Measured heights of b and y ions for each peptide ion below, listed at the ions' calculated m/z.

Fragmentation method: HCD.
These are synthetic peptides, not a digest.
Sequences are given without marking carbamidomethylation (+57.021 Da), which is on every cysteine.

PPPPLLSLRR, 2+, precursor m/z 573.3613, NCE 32
175.119=223 (y_1)
195.113=111 (b_2)
331.220=6 (y_2)
379.256=5 (y_6++)
427.782=128 (y_7++)
476.309=847 (y_8++)
502.302=3 (b_5)
524.835=999 (y_9++)
531.336=17 (y_4)
615.386=6 (b_6)
644.420=12 (y_5)
702.419=5 (b_7)
757.504=7 (y_6)
815.503=5 (b_8)
854.557=90 (y_7)
951.610=267 (y_8)
971.604=71 (b_9)
1048.663=31 (y_9)

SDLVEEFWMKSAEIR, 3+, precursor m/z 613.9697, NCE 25
175.119=11 (y_1)
203.066=117 (b_2)
288.161=22 (y_5++)
288.203=42 (y_2)
316.150=249 (b_3)
352.208=21 (y_6++)
415.219=62 (b_4)
417.246=5 (y_3)
488.283=10 (y_4)
510.768=39 (y_8++)
544.261=6 (b_5)
575.315=47 (y_5)
584.303=87 (y_9++)
648.824=150 (y_10++)
673.304=5 (b_6)
703.410=23 (y_6)
713.345=999 (y_11++)
762.879=740 (y_12++)
819.421=366 (y_13++)
834.450=26 (y_7)
876.935=54 (y_14++)
1020.530=12 (y_8)

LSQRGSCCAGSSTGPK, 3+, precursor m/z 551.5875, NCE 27
201.123=111 (b_2)
301.187=60 (y_3)
432.698=86 (y_9++)
475.203=169 (b_8++)
489.267=65 (y_5)
510.721=82 (b_9++)
512.713=63 (y_10++)
576.299=108 (y_6)
629.337=80 (b_6)
633.320=929 (y_7)
662.790=116 (y_13++)
704.357=464 (y_8)
726.820=529 (y_14++)
770.336=999 (y_15++)
789.367=102 (b_7)
864.388=194 (y_9)

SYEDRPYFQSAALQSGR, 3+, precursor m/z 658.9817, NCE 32
175.119=92 (y_1)
232.140=77 (y_2)
251.103=374 (b_2)
280.661=65 (y_5++)
316.180=16 (y_6++)
319.172=317 (y_3)
326.140=13 (b_5++)
351.698=6 (y_7++)
374.667=22 (b_6++)
380.145=38 (b_3)
395.214=6 (y_8++)
447.231=627 (y_4)
456.198=37 (b_7++)
459.244=6 (y_9++)
495.172=9 (b_4)
529.733=86 (b_8++)
560.315=676 (y_5)
593.762=102 (b_9++)
631.352=999 (y_6)
637.278=85 (b_10++)
651.273=164 (b_5)
662.836=23 (y_12++)
672.796=21 (b_11++)
702.389=478 (y_7)
708.315=14 (b_12++)
740.886=155 (y_13++)
748.326=15 (b_6)
789.421=815 (y_8)
798.400=237 (y_14++)
862.921=825 (y_15++)
911.389=254 (b_7)
917.480=140 (y_9)
944.453=31 (y_16++)
1058.458=245 (b_8)
1064.548=21 (y_10)
1186.516=73 (b_9)
1227.612=8 (y_11)
1273.548=29 (b_10)
1324.664=37 (y_12)
1344.585=26 (b_11)
1415.623=45 (b_12)
1528.707=7 (b_13)

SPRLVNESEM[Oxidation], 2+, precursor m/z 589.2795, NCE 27
166.053=999 (y_1)
185.092=6 (b_2)
295.096=173 (y_2)
334.198=7 (b_6++)
341.193=63 (b_3)
382.128=175 (y_3)
398.719=35 (b_7++)
442.235=31 (b_8++)
454.277=52 (b_4)
506.757=39 (b_9++)
511.170=37 (y_4)
545.763=17 (y_9++)
553.346=357 (b_5)
625.213=91 (y_5)
667.389=210 (b_6)
724.282=14 (y_6)
796.431=443 (b_7)
883.463=406 (b_8)
993.467=13 (y_8)
1012.506=824 (b_9)

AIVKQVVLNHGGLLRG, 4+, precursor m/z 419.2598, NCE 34
185.128=213 (b_2)
232.140=41 (y_2)
284.197=66 (b_3)
345.224=55 (y_3)
355.209=670 (y_7++)
412.230=287 (y_8++)
412.292=44 (b_4)
458.309=29 (y_4)
464.281=94 (y_13+++)
468.772=284 (y_9++)
515.330=234 (y_5)
518.307=258 (y_10++)
540.350=194 (b_5)
567.841=143 (y_11++)
572.352=999 (y_6)
631.870=129 (y_12++)
639.419=160 (b_6)
665.404=28 (b_13++)
695.917=63 (y_13++)
709.410=351 (y_7)
823.453=301 (y_8)
936.537=220 (y_9)
1035.606=145 (y_10)